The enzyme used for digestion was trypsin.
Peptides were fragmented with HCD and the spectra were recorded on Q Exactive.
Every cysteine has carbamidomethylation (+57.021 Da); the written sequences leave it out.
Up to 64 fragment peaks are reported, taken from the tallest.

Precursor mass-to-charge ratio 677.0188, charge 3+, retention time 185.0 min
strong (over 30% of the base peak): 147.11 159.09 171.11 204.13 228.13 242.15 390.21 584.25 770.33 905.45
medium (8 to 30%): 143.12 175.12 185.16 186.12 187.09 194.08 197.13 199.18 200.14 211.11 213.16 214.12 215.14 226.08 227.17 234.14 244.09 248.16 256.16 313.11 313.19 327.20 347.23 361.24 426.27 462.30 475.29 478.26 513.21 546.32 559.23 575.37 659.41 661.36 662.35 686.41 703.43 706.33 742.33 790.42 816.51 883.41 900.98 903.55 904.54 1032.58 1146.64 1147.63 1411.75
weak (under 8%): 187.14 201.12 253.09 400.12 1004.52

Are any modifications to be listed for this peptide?
Yes, the peptide carries oxidation on M3.

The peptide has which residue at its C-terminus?
Lysine (K).

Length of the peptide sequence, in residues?
17 amino acid residues.

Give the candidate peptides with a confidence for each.
HDM[+15.9949]LAWINESLQLTLTK
Est. probability: 0.99

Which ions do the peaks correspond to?
imm(W) at 159.09; b5 at 584.25; b6 at 770.33; y1 at 147.11; y8 at 903.55; y2 at 248.16; y10 at 1146.64; y4 at 462.30; b7 at 883.41; b4 at 513.21; y5 at 575.37; y6 at 703.43; y7 at 816.51; a6 at 742.33; y3 at 361.24; b6-CH4SO at 706.33; y9 at 1032.58; y6-NH3 at 686.41; b3 at 400.12; b2 at 253.09

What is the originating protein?
Microtubule-associated protein RP/EB family member 1 (MAPRE1, A0A674HT09), residues 46 to 62.

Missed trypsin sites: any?
None.